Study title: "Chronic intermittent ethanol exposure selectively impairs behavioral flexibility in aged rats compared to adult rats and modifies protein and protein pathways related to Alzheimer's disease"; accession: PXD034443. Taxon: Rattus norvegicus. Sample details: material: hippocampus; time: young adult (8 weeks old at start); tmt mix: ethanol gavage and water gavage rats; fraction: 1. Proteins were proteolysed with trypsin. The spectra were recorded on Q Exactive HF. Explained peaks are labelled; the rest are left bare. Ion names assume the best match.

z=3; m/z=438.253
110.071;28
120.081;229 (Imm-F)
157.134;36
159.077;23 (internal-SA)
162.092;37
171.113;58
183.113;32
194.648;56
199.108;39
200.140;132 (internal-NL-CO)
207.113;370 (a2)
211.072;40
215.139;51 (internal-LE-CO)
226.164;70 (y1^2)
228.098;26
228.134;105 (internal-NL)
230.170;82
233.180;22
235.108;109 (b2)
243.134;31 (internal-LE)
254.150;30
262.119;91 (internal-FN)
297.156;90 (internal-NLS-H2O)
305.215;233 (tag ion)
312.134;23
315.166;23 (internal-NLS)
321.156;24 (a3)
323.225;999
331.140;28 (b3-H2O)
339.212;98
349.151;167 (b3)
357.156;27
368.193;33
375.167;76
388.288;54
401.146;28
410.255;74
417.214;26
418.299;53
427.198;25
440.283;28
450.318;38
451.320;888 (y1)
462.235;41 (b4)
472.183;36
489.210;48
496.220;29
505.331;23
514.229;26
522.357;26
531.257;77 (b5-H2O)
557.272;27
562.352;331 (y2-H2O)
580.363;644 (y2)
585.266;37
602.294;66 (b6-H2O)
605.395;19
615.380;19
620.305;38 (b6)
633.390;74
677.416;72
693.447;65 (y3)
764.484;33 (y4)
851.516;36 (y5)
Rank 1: SFNLSALEK(tmtpro), probability 99%
Formula: C53[13C]7H98N12[15N]2O18; Theoretical neutral mass: 1311.7359 Da; Bond coverage: 7 of 8; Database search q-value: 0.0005; Source protein: Acylamino-acid-releasing enzyme (Apeh, P13676); Organism: Rattus norvegicus